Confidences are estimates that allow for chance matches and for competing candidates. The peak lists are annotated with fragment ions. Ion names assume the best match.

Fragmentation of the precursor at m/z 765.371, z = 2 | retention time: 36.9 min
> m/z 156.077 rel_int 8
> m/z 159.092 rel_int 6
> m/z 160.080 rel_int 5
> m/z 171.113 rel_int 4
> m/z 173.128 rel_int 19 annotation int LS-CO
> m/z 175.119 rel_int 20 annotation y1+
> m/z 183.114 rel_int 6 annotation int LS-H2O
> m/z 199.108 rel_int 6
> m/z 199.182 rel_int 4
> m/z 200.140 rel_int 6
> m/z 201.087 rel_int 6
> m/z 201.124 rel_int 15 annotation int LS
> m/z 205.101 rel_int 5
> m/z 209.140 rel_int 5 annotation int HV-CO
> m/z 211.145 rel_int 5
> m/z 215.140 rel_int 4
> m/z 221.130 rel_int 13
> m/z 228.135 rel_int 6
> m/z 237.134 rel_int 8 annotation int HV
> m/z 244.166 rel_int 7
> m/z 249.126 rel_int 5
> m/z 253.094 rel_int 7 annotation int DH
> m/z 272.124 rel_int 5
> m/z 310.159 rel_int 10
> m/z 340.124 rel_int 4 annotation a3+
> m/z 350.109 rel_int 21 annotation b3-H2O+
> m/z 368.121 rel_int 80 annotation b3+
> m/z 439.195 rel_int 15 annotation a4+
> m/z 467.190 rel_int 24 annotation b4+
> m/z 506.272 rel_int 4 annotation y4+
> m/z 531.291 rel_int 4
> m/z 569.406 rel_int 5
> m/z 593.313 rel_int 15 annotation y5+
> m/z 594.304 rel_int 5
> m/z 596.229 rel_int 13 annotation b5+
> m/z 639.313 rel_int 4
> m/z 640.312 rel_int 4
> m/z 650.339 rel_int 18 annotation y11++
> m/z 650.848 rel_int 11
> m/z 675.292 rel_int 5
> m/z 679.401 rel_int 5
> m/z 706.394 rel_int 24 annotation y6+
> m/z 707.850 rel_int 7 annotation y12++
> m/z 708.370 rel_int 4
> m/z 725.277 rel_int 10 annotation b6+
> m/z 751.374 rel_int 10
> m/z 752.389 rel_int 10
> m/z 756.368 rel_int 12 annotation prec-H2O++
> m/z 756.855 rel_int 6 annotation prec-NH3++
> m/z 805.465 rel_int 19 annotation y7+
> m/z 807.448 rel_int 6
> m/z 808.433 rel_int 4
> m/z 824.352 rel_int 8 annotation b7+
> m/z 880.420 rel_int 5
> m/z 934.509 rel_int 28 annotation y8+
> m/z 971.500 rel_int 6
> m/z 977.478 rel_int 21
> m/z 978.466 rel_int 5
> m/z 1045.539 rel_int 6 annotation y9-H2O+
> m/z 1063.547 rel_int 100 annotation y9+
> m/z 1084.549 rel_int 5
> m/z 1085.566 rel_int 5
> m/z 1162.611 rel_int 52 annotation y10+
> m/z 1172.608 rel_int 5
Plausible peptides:
  DDHVEEVLSMLSR - 99%
PTMs: none; Molecular formula: C63H104N18O24S; Calculated mass: 1528.7192 Da; Matched intensity: 70%; Bonds covered: 10 of 12; Observed mass: 1528.727 Da

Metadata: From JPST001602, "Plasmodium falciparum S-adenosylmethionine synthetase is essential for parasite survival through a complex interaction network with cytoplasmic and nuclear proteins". Conditions of this sample: organism: Plasmodium falciparum; strain: NF54; extract: streptavidin pull-down of biotinylated proteins; method: nanoLC-MS/MS Orbitrap Exploris 480 DDA positive mode. Cleaved with trypsin. The peptide ions were fragmented by HCD.